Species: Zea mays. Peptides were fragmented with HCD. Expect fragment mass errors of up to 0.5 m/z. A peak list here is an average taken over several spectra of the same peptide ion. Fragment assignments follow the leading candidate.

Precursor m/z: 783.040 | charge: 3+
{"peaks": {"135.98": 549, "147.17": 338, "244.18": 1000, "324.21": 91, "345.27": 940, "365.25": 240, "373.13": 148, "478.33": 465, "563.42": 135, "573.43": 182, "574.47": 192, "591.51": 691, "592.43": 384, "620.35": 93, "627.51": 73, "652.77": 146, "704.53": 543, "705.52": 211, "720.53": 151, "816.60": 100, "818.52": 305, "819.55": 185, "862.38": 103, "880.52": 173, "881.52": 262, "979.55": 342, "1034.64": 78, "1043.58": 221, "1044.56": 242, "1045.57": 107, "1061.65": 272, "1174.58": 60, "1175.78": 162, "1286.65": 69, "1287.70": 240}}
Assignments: 244.18 = y2; 345.27 = y3; 591.51 = b5; 135.98 = imm(Y); 704.53 = b6; 478.33 = b4; 147.17 = y1; 818.52 = b7; 1061.65 = b9; 1287.70 = b11-NH3; 1043.58 = y8; 705.52 = b6 13C; 574.47 = b5-NH3; 819.55 = b7 13C; 573.43 = y5; 880.52 = y7; 1175.78 = b10; 720.53 = y6; 652.77 = b11^2; 563.42 = a5; 862.38 = y7-H2O; 324.21 = b3-NH3; 1286.65 = y10
Possible identities:
  ILNHLINNQ[+0.9840]NEYC[+57.0215]M[+15.9949]EVTPK, probability 0.40
  ILNHLIN[+0.9840]NQNEYC[+57.0215]M[+15.9949]EVTPK, probability 0.30
  ILNHLINN[+0.9840]QNEYC[+57.0215]M[+15.9949]EVTPK, probability 0.15
  ILNHLINNQN[+0.9840]EYC[+57.0215]M[+15.9949]EVTPK, probability 0.10